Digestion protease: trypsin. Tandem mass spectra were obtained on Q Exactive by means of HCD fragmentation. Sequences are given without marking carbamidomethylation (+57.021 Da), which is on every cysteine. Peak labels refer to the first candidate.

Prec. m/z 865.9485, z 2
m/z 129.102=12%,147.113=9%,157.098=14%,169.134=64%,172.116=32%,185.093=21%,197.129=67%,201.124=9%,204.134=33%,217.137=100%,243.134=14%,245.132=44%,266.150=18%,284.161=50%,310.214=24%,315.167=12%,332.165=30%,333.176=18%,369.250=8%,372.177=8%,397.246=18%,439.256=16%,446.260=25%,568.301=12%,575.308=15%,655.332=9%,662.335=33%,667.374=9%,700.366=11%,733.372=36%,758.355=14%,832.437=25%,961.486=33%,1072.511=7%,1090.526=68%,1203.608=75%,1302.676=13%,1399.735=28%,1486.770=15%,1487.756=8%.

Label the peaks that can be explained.
147.113 is y1+ +K, 204.134 is y2+ +G, 333.176 is y3+ +E, 446.260 is y4+ +L, 575.308 is y5+ +E, 662.335 is y6+ +S, 733.372 is y7+ +A, 832.437 is y8+ +V, 961.486 is y9+ +E, 1090.526 is y10+ +E, 1203.608 is y11+ +I, 1302.676 is y12+ +V, 1399.735 is y13+ +P, 700.366 is y13++, 1486.770 is y14+ +S, 245.132 is b2+ +ML, 332.165 is b3+ +S, 129.102 is y1-H2O+, 315.167 is y3-H2O+, 1072.511 is y10-H2O+, 217.137 is a2+, 157.098 is SP-CO internal, 169.134 is PV-CO internal, 185.093 is SP internal, 197.129 is PV internal, 201.124 is LS internal, 243.134 is IE internal, 266.150 is SPV-H2O internal, 284.161 is SPV internal, 310.214 is PVI internal, 372.177 is IEE internal, 397.246 is LSPV internal, 439.256 is PVIE internal, 568.301 is PVIEE internal

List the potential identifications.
{"MLSPVIEEVASELEGK": 0.99}

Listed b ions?
b2 and b3.

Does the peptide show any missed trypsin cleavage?
Zero missed sites.

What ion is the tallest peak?
For m/z 217.137, the assignment is a2+: the first 2 residues (ML), charge 1+, minus CO.